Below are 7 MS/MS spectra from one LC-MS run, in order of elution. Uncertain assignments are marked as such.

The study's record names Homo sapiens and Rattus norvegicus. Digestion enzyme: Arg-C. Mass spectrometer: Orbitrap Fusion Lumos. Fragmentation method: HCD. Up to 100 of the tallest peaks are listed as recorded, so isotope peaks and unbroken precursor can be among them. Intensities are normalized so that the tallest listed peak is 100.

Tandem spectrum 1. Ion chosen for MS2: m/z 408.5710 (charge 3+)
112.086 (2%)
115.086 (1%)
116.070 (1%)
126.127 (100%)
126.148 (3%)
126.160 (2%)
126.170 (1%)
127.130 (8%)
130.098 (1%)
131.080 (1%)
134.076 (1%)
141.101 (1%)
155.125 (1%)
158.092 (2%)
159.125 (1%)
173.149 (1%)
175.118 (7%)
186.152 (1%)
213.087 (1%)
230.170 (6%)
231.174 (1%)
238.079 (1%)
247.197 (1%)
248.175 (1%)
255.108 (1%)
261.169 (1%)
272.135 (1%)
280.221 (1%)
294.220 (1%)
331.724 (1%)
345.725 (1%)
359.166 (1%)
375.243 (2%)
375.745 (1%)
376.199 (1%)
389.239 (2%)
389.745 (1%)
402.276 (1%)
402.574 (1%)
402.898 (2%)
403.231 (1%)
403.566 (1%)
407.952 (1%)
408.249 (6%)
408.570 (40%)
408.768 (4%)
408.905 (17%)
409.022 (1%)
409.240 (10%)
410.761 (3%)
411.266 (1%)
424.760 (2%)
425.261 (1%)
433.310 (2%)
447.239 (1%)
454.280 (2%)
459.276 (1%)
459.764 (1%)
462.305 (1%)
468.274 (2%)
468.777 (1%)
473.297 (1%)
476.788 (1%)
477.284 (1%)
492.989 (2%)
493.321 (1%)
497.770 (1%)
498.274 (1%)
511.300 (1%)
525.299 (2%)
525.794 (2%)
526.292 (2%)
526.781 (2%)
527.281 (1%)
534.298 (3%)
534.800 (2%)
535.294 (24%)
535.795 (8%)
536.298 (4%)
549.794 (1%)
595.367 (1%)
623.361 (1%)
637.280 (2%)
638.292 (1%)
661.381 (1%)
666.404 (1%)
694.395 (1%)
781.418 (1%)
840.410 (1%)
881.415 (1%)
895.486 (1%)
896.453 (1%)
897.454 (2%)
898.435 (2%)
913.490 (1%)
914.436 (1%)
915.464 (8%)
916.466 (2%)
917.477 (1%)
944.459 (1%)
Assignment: [+229.1629]-K[+229.1629]CSASNR 0.90
Fragment ions:
- 112.086: imm R-NH3
- 126.127: reporter
- 127.130: reporter
- 158.092: y1-NH3
- 175.118: y1
- 230.170: intact tag
- 231.174: intact tag iso1
- 272.135: y2-NH3
- 294.220: b1²⁺
- 345.725: b2²⁺
- 359.166: y3-NH3
- 376.199: y3
- 389.239: b3²⁺
- 389.745: b3²⁺ iso1
- 402.574: prec-H2O³⁺
- 402.898: prec-NH3³⁺
- 403.231: prec-NH3³⁺ iso1
- 403.566: prec-NH3³⁺ iso2
- 408.570: prec³⁺
- 408.905: prec³⁺ iso1
- 409.240: prec³⁺ iso2
- 424.760: b4²⁺
- 425.261: b4²⁺ iso1
- 447.239: y4
- 459.276: b5-H2O²⁺
- 459.764: b5-NH3²⁺
- 468.274: b5²⁺
- 468.777: b5²⁺ iso1
- 525.299: b6²⁺
- 637.280: y6

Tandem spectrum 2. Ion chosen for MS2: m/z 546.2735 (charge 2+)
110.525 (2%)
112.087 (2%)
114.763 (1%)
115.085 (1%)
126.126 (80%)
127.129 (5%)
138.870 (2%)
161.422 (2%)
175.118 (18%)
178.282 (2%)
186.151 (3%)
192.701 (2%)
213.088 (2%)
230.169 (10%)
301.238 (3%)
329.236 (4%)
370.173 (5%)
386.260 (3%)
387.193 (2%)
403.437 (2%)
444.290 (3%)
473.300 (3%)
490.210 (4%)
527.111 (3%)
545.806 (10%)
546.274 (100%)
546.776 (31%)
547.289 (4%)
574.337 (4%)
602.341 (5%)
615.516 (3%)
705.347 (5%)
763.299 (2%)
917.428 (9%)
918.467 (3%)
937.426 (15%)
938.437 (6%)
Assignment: [+229.1629]-VGSECPDR 0.90
Fragment ions:
- 112.087: imm R-NH3
- 126.126: reporter
- 127.129: reporter
- 175.118: y1
- 213.088: int PD
- 230.169: intact tag
- 301.238: a1
- 329.236: b1
- 370.173: y3-NH3
- 386.260: b2
- 387.193: y3
- 473.300: b3
- 490.210: y4
- 546.274: prec²⁺
- 546.776: prec²⁺ iso1
- 574.337: a4
- 602.341: b4
- 705.347: b5
- 763.299: y7
- 917.428: b7

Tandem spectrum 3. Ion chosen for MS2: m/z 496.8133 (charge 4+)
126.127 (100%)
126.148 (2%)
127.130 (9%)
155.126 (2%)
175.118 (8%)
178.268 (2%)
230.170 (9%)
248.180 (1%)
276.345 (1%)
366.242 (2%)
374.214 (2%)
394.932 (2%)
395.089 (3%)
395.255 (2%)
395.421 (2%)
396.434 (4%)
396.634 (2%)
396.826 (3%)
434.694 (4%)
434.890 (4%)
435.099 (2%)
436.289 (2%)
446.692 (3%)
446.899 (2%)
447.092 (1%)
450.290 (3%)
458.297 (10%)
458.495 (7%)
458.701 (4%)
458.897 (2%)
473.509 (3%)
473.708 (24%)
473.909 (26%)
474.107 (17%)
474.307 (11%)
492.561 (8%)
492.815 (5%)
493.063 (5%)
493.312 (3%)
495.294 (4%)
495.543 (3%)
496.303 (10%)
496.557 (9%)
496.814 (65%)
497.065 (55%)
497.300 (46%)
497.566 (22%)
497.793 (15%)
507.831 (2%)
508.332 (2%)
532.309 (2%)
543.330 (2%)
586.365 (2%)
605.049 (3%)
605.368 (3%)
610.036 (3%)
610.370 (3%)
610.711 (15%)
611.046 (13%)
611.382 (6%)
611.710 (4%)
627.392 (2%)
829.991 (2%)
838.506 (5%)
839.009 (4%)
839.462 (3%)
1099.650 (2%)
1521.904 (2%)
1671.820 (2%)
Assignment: (tmt)-GSK(tmt)PAPK(tmt)VSAAQR 0.90
Molecular formula: C79[13C]12H157N22[15N]3O23
Fragment ions:
- 126.127: reporter
- 127.130: reporter
- 175.118: y1
- 230.170: intact tag
- 366.242: b3²⁺
- 374.214: y3
- 450.290: b5²⁺
- 492.561: prec-NH3⁴⁺
- 492.815: prec-NH3⁴⁺ iso1
- 493.063: prec-NH3⁴⁺ iso2
- 493.312: prec-NH3⁴⁺ iso3
- 496.814: prec⁴⁺
- 497.065: prec⁴⁺ iso1
- 543.330: y8²⁺
- 627.392: y10²⁺

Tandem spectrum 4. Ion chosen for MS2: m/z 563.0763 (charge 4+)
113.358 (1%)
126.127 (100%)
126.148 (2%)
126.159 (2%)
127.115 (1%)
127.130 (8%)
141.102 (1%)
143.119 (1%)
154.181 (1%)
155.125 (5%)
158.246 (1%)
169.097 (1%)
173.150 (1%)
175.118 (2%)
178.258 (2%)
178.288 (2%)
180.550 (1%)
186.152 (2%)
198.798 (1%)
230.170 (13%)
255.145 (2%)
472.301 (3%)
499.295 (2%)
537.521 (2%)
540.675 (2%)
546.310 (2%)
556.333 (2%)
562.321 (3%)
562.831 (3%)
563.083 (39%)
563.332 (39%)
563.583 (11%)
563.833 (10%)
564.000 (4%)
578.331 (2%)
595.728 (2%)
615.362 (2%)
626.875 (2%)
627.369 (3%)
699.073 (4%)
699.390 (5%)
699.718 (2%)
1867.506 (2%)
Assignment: (tmt)-AGLGSPERPPK(tmt)TSPGSPR 0.60
Fragment ions:
- 126.127: reporter
- 127.130: reporter
- 175.118: y1
- 230.170: intact tag
- 255.145: y2-NH3
- 499.295: b8²⁺
- 578.331: y9²⁺
- 615.362: b5
- 626.875: y10²⁺

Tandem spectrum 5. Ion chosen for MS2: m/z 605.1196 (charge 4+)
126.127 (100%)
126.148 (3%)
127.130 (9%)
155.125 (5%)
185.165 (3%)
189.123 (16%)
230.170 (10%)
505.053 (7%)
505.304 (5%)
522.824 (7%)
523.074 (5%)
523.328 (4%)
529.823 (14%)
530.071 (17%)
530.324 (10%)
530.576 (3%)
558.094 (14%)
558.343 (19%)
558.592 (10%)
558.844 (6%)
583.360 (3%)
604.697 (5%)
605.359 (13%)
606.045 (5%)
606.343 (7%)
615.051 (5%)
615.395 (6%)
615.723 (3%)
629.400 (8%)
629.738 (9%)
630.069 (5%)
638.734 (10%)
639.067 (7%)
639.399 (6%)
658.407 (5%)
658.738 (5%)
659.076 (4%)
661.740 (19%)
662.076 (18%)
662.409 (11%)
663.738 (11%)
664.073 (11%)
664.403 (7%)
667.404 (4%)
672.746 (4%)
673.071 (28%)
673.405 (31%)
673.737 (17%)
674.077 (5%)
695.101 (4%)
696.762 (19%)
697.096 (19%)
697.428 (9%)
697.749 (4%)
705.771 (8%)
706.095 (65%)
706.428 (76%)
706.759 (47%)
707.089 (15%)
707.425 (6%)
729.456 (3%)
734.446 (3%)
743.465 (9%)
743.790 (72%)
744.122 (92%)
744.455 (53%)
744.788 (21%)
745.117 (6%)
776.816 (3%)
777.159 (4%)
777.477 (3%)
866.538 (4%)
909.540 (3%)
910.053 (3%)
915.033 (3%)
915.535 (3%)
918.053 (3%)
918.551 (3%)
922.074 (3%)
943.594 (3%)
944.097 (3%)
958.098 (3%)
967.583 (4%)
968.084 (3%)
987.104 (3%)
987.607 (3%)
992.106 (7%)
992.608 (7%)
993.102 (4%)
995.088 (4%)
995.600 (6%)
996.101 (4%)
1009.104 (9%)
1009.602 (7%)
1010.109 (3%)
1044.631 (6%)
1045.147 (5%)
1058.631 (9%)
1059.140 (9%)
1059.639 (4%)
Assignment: [+229.1629]-RAEEK[+229.1629]IK[+229.1629]SVGGACVLVA 0.90
Fragment ions:
- 126.127: reporter
- 127.130: reporter
- 189.123: y2
- 230.170: intact tag
- 615.051: b11³⁺
- 638.734: b12³⁺
- 639.067: b12³⁺ iso1
- 639.399: b12³⁺ iso2
- 673.071: b13³⁺
- 673.405: b13³⁺ iso1
- 673.737: b13³⁺ iso2
- 674.077: b13³⁺ iso3
- 706.095: b14³⁺
- 706.428: b14³⁺ iso1
- 706.759: b14³⁺ iso2
- 707.089: b14³⁺ iso3
- 743.790: b15³⁺
- 744.122: b15³⁺ iso1
- 744.455: b15³⁺ iso2
- 744.788: b15³⁺ iso3
- 776.816: b16³⁺
- 922.074: b11²⁺
- 1009.104: b13²⁺
- 1009.602: b13²⁺ iso1
- 1010.109: b13²⁺ iso2
- 1058.631: b14²⁺
- 1059.140: b14²⁺ iso1
- 1059.639: b14²⁺ iso2

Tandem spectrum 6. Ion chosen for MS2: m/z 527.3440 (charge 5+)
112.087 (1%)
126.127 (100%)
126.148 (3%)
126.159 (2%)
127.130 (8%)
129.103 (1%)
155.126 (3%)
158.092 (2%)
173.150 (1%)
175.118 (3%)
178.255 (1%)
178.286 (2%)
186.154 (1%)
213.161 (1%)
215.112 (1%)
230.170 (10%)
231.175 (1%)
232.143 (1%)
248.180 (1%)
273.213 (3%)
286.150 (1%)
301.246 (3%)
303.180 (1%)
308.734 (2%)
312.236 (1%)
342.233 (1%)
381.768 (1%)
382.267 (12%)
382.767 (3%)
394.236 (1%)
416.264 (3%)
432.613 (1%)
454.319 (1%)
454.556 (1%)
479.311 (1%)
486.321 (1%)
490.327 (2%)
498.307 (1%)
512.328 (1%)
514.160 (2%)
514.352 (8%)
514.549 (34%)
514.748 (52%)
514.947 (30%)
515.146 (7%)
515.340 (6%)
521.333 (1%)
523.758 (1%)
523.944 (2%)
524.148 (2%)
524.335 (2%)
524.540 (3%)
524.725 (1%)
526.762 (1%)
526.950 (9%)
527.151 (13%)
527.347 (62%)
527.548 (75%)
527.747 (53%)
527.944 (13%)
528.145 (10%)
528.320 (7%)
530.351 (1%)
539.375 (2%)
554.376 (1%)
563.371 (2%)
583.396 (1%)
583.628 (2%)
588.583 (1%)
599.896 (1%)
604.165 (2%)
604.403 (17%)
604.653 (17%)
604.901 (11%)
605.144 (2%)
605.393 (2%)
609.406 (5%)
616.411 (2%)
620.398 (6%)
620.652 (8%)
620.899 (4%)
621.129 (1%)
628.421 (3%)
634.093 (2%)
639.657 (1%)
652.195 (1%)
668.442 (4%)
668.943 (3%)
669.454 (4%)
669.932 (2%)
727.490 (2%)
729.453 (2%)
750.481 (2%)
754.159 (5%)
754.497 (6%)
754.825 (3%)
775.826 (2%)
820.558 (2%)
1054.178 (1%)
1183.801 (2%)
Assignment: (tmt)-GK(tmt)FM(ox)K(tmt)PGK(tmt)VVLVLAGR 0.90
Molecular formula: C111[13C]16H218N26[15N]4O26S
Fragment ions:
- 112.087: imm R-NH3
- 126.127: reporter
- 127.130: reporter
- 158.092: y1-NH3
- 175.118: y1
- 215.112: y2-NH3
- 232.143: y2
- 286.150: y3-NH3
- 303.180: y3
- 416.264: y4
- 432.613: b5³⁺
- 498.307: y5-NH3
- 514.549: prec-CH4SO⁵⁺
- 514.748: prec-CH4SO⁵⁺ iso1
- 514.947: prec-CH4SO⁵⁺ iso2
- 515.146: prec-CH4SO⁵⁺ iso3
- 515.340: y5
- 523.944: prec-NH3⁵⁺
- 524.148: prec-NH3⁵⁺ iso1
- 527.347: prec⁵⁺
- 527.548: prec⁵⁺ iso1
- 527.747: prec⁵⁺ iso2
- 527.944: prec⁵⁺ iso3
- 628.421: y6
- 669.454: y11²⁺
- 727.490: y7
- 1183.801: y9

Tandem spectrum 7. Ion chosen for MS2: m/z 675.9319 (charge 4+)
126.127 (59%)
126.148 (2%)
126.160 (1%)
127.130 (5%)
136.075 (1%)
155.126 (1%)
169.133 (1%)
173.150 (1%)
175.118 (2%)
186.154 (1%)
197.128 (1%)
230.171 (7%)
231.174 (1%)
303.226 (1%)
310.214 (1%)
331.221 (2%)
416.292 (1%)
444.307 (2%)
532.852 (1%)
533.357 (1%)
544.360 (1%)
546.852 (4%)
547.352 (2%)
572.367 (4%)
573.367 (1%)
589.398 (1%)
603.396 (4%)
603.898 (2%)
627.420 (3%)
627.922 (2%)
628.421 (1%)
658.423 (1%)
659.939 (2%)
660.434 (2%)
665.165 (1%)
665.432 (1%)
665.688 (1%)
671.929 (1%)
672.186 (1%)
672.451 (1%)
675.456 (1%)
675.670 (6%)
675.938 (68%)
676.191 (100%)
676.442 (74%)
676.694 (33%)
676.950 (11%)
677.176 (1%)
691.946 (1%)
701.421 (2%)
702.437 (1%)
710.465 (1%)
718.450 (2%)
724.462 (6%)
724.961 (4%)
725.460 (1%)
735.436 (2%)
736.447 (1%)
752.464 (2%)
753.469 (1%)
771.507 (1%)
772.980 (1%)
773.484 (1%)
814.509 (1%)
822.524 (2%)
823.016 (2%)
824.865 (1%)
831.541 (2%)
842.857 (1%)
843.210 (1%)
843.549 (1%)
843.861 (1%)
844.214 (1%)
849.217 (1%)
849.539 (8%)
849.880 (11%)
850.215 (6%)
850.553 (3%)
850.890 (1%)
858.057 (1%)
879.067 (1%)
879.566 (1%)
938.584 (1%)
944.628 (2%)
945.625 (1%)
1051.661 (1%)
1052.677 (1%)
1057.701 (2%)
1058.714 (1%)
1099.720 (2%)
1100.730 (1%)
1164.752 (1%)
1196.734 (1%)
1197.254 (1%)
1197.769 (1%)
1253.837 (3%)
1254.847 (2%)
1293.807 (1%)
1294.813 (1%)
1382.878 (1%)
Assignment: (tmt)-TLQYK(tmt)LLEPVLLLGK(tmt)ER 0.99
Molecular formula: C118[13C]12H221N26[15N]3O31
Fragment ions:
- 126.127: reporter
- 127.130: reporter
- 136.075: imm Y
- 175.118: y1
- 303.226: a1
- 331.221: b1
- 444.307: b2
- 546.852: b5²⁺
- 547.352: b5²⁺ iso1
- 572.367: b3
- 573.367: b3 iso1
- 603.396: b6²⁺
- 603.898: b6²⁺ iso1
- 627.420: y9²⁺
- 627.922: y9²⁺ iso1
- 628.421: y9²⁺ iso2
- 659.939: b7²⁺
- 675.938: prec⁴⁺
- 676.191: prec⁴⁺ iso1
- 676.442: prec⁴⁺ iso2
- 676.694: prec⁴⁺ iso3
- 691.946: y10²⁺
- 701.421: y4-NH3
- 710.465: y14³⁺
- 718.450: y4
- 724.462: b8²⁺
- 724.961: b8²⁺ iso1
- 725.460: b8²⁺ iso2
- 735.436: b4
- 772.980: b9²⁺
- 773.484: b9²⁺ iso1
- 814.509: y5-NH3
- 822.524: b10²⁺
- 831.541: y5
- 879.067: b11²⁺
- 879.566: b11²⁺ iso1
- 944.628: y6
- 945.625: y6 iso1
- 1057.701: y7
- 1058.714: y7 iso1
- 1253.837: y9
- 1254.847: y9 iso1
- 1382.878: y10